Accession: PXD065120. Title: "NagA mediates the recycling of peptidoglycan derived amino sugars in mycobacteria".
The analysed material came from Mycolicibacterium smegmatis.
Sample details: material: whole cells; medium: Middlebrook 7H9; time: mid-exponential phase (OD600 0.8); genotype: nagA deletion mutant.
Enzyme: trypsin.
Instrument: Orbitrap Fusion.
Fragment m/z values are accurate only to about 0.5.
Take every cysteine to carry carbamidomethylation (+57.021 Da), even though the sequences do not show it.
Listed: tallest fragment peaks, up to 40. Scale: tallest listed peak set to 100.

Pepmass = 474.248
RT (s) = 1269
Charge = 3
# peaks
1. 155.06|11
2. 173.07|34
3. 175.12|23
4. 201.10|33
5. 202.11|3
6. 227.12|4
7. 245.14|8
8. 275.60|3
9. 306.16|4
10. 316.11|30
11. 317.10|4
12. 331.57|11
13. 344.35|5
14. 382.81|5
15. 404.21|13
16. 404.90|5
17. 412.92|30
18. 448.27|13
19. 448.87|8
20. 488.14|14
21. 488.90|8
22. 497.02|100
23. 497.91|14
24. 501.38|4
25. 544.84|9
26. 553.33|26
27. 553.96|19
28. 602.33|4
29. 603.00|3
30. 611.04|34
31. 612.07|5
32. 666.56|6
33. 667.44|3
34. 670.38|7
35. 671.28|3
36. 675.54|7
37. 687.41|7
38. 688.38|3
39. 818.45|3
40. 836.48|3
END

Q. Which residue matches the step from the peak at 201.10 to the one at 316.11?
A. The distance between the peaks is 115.01, which fits the residue mass of aspartate (D), 115.03.

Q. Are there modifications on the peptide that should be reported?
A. No modification to report.

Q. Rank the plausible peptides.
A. AEDLPAHGEAVRR 99%

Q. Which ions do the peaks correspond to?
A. {"a2": 173.07, "y1": 175.12, "b2": 201.10, "b3": 316.11, "y9^3+": 331.57, "y6^2+": 344.35, "y7-17^2+ or y7-18^2+": 404.21, "y7^2+": 412.92, "y8^2+": 448.27, "y9^2+": 497.02, "y4": 501.38, "y10^2+": 553.33, "y11^2+": 611.04, "y6-17": 670.38, "y6-17 13C": 671.28, "y12^2+": 675.54, "y6": 687.41, "y6 13C": 688.38}

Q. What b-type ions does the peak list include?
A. b2 and b3.